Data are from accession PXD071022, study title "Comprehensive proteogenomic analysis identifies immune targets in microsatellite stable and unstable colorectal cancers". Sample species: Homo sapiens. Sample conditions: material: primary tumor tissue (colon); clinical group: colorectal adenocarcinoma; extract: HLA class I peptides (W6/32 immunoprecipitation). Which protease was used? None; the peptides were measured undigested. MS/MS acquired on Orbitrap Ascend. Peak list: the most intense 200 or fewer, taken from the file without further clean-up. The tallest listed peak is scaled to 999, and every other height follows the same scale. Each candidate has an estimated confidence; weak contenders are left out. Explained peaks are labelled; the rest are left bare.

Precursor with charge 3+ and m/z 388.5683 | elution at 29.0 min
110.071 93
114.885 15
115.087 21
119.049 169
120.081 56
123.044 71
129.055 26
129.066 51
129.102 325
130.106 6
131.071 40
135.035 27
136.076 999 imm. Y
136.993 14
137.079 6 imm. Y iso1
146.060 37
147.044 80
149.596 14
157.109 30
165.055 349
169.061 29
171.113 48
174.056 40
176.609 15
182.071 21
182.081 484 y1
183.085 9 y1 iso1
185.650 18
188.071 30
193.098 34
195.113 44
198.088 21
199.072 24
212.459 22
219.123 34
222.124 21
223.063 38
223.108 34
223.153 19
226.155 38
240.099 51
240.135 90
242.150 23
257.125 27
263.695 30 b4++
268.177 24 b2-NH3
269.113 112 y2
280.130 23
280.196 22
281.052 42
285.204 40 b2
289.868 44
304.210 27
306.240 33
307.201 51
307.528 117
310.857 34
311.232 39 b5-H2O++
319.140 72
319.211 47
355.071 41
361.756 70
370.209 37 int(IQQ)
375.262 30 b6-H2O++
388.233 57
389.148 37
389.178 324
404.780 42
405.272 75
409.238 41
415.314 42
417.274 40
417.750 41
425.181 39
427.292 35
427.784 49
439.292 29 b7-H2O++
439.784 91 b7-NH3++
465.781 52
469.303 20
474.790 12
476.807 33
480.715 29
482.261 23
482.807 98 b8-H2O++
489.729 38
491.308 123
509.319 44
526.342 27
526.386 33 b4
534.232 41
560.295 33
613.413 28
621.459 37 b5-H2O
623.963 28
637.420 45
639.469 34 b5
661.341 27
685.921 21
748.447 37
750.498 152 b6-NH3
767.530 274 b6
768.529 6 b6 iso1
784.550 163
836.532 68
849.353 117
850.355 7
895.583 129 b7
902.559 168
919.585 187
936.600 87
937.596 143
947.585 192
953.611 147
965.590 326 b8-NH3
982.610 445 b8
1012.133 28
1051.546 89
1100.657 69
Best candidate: RKLKIQQSY
How sure: confident
Mods: none
Monoisotopic mass: 1162.6822 Da
Mass error: +0.7 ppm
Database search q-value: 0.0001
Protein: Thyroid transcription factor 1-associated protein 26 (CCDC59, Q9P031)
Species: Homo sapiens